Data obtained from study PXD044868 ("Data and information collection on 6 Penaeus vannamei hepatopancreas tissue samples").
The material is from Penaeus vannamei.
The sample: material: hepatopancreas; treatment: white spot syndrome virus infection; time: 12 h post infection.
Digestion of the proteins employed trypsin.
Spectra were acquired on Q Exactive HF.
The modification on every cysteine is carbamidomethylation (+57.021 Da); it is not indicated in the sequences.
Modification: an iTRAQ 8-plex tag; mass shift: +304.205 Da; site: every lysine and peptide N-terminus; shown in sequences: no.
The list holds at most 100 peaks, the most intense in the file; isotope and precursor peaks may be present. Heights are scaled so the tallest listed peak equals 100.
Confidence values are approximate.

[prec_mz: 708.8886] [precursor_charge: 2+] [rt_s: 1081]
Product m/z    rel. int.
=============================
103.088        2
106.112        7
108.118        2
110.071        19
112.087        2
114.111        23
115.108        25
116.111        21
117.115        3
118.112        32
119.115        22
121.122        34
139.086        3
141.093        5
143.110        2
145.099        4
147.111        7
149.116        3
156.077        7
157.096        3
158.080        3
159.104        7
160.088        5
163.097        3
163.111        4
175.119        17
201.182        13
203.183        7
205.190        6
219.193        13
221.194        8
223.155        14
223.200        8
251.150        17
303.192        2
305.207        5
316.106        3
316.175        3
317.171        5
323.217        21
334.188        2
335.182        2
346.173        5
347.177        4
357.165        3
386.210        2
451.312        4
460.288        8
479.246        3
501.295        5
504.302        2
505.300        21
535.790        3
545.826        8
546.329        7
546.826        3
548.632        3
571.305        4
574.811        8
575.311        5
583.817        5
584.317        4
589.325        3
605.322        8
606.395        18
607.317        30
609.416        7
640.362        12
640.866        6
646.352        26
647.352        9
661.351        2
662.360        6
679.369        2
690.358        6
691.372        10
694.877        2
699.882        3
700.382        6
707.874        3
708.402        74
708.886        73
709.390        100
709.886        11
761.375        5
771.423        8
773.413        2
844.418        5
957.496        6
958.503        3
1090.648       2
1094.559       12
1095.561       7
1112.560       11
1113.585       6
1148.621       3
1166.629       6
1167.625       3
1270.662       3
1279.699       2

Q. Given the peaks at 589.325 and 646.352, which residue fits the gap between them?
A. The residue matching the gap of 57.027 is glycine (G), residue mass 57.021.

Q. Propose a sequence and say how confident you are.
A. HLTDGEIATR [confident]

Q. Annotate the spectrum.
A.
prec²⁺+i	709.390
prec²⁺	708.886
reporter	121.122
reporter	118.112
y6	646.352
reporter	115.108
reporter	114.111
reporter	119.115
reporter	116.111
H immonium	110.071
y1	175.119
prec²⁺+2i	709.886
y6+i	647.352
y4	460.288
b4	771.423
b6	957.496
prec-NH3²⁺	700.382
y8-H2O	844.418
y7	761.375
b8²⁺	571.305
y5	589.325
prec-H2O²⁺	699.882
b7²⁺	535.790
b6+i	958.503
b6²⁺	479.246
reporter	117.115
R-NH3 immonium	112.087

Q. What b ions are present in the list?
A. b4, b6, b7 and b8.

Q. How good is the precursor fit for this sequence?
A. A theoretical m/z of 708.8910 puts the error at -3.5 ppm.

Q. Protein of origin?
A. Protein containing Polysaccharide lyase family 8, central (C7M84_023749, A0A3R7QLT7), residues 306 to 315 (shared; other genes: 1).

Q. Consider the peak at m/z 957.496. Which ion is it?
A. You are looking at b6 at m/z 957.496, which corresponds to the first 6 residues (HLTDGE), charge 1+.